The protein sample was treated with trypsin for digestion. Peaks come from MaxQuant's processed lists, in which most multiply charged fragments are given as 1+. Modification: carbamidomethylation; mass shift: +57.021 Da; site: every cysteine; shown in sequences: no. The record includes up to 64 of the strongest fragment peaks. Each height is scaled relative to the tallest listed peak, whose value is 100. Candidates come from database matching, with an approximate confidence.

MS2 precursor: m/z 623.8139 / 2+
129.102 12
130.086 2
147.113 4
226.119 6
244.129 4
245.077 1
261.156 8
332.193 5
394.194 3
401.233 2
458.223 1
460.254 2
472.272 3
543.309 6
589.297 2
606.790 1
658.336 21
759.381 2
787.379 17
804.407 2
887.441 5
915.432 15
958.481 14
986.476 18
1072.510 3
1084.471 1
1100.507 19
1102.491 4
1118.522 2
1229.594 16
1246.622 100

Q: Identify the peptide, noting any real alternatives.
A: RLMAADEQANK, 0.99

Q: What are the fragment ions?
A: 147.113 y_1, 261.156 y_2, 332.193 y_3, 460.254 y_4, 589.297 y_5, 401.233 b_3, 472.272 b_4, 543.309 b_5, 658.336 b_6, 787.379 b_7, 394.194 b_7^2, 915.432 b_8, 458.223 b_8^2, 986.476 b_9, 1100.507 b_10, 129.102 y_1-H2O, 130.086 y_1-NH3, 244.129 y_2-NH3, 1072.510 y_10-H2O, 759.381 a_7, 887.441 a_8, 958.481 a_9, 1246.622 prec, 245.077 internal DE